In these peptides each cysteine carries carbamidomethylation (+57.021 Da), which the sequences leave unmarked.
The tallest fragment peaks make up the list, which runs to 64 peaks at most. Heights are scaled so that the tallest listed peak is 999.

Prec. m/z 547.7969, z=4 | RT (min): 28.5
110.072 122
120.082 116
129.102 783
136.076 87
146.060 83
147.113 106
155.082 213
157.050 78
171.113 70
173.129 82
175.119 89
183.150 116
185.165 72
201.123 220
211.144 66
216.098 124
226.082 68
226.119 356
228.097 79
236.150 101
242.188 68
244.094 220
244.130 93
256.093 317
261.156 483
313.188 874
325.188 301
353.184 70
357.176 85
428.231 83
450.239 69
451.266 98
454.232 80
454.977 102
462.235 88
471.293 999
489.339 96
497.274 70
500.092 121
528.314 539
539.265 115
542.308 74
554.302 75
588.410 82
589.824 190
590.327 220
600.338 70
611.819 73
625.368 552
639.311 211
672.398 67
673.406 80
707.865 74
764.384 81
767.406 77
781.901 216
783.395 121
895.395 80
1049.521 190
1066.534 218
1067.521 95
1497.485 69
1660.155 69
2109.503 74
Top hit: (+43.01)-ENLKPWKPRGEANPGPLNK [0.65] or ENLKPWK(+43.01)PRGEANPGPLNK [0.15] or ENLK(+43.01)PWKPRGEANPGPLNK [0.10]
The fragments leave the site open.
Neutral mass: 2187.158 Da
Labelled peaks, assuming the first:
129.102 y1-18
147.113 y1
236.150 y4^2
244.130 y2-17
261.156 y2
313.188 y6^2
325.188 int(PLN)
471.293 y4
528.314 y5
554.302 y15^3
625.368 y6

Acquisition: The material is from Homo sapiens. Cleavage enzyme: trypsin. The fragments were produced by HCD.